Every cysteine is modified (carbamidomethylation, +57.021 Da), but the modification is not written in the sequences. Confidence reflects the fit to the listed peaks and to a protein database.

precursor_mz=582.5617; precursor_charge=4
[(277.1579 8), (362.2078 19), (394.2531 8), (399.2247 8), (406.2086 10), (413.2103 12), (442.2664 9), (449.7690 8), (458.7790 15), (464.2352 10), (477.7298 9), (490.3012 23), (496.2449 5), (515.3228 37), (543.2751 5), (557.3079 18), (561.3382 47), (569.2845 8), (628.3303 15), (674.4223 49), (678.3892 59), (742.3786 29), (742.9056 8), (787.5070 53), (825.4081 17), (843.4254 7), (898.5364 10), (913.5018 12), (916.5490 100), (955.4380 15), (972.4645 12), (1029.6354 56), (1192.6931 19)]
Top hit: AKELDANTEYYIELLAKGTGK
How sure: confident
Modifications: none
Monoisotopic mass: 2326.2056 Da
Intensity explained: 89%
Observed mass: 2326.218 Da
Assigned peaks:
int. YI 277.1579
y4 362.2078
y8++ 394.2531
b8-H2O++ 413.2103
b4 442.2664
y9-H2O++ 449.7690
y9++ 458.7790
b9-H2O++ 477.7298
y5 490.3012
y10++ 515.3228
y6 561.3382
b6 628.3303
y7 674.4223
y12++ 678.3892
b7 742.3786
y13++ 742.9056
y8 787.5070
b8-H2O 825.4081
b8 843.4254
y9-H2O 898.5364
y9 916.5490
b9-NH3 955.4380
b9 972.4645
y10 1029.6354
y11 1192.6931

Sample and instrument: The origin of the sample is Arabidopsis thaliana. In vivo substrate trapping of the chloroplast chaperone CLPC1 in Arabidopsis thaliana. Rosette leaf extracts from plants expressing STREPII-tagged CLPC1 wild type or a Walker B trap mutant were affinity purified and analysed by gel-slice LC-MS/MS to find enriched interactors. Recorded for this sample: material: rosette leaf, StrepTactin affinity eluate. The digesting enzyme was trypsin. The mass spectrometer was Q Exactive.